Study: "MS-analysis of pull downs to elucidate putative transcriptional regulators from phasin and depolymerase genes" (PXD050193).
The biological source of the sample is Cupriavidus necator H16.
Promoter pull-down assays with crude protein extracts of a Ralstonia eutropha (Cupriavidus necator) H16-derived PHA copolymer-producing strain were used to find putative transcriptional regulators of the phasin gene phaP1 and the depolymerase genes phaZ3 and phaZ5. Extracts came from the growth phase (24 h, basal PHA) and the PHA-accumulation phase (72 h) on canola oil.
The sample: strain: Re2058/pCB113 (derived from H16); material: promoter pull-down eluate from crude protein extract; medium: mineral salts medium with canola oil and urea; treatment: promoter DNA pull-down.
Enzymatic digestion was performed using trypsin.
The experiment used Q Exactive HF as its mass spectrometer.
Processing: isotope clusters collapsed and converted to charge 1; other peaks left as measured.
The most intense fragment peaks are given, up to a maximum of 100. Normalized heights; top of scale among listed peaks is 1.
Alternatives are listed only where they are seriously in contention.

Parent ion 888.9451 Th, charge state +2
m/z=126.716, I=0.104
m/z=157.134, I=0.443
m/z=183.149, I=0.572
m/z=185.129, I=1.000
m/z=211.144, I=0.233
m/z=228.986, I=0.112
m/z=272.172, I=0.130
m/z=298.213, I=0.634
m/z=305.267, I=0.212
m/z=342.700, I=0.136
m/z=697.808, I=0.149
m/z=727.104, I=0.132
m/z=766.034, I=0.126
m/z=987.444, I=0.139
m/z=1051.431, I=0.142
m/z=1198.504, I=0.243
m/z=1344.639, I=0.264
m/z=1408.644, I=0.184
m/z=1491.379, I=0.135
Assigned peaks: 272.172 (y2), 1051.431 (y9), 1198.504 (y10), 1408.644 (y12), 185.129 (b2), 298.213 (b3), 987.444 (y9-CH4SO), 1344.639 (y12-CH4SO), 157.134 (a2), 183.149 (internal-PI-CO), 211.144 (internal-PI)
Peptide: ALLAPIFSEEEM[Oxidation]SAPR
Probability: 0.90
Runners-up: none
Elemental formula: C78H125N19O26S
Precursor mass error: -0.4 ppm
Explained intensity: 78%